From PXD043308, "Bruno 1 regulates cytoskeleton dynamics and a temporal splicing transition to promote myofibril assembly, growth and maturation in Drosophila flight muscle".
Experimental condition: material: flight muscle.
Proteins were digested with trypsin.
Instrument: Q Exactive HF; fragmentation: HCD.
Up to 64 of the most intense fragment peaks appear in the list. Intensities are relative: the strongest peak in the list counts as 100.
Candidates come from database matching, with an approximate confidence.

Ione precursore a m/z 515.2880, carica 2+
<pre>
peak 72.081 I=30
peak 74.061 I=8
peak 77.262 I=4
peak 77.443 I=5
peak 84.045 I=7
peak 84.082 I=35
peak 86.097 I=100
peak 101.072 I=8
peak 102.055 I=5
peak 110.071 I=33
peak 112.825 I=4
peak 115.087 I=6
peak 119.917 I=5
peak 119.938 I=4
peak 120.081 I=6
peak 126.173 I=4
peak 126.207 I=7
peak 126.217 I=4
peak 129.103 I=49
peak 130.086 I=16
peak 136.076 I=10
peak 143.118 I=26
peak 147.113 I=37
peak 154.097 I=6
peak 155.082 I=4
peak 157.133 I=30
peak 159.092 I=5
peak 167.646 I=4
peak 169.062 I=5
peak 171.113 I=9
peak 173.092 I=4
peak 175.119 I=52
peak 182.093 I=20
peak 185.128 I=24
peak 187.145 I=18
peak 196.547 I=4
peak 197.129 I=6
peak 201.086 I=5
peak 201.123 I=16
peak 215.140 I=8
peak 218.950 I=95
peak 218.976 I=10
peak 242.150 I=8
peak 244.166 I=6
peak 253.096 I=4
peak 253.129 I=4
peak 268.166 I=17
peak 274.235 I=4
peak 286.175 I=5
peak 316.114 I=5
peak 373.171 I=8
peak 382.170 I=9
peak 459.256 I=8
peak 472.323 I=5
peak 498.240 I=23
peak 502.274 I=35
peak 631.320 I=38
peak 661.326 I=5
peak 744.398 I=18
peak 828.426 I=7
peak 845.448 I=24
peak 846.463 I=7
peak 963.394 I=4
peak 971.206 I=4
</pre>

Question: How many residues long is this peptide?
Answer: 9 residues.

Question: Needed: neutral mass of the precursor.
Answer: 1028.561 Da. Working: subtract the proton mass 1.00728 from the m/z, then multiply by 2.

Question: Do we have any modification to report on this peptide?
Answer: None to report.

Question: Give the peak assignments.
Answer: y1 (175.12) | y4 (502.27) | y5 (631.32) | y6 (744.40) | y7 (845.45) | b2 (185.13) | b3 (286.18) | y7-NH3 (828.43) | b3-H2O (268.17) | a2 (157.13) | T immonium (74.06) | E-H2O immonium (84.05) | L/I immonium (86.10) | Q immonium (101.07) | E immonium (102.06)

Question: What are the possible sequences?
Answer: IATLEAQQR [99%]

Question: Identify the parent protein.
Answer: Nuclear pore complex protein Nup98-Nup96 (Nup98-96, Q9VCH5), residues 1051 to 1059.

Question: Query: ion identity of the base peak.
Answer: m/z 86.097 is identified as L/I immonium, representing the immonium ion of leucine or isoleucine.

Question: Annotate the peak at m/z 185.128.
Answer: m/z 185.128 is labelled b2, which refers to the first 2 residues (IA), charge 1+.

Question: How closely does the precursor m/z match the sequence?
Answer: Theoretical m/z 515.2880; mass error 0.0 ppm.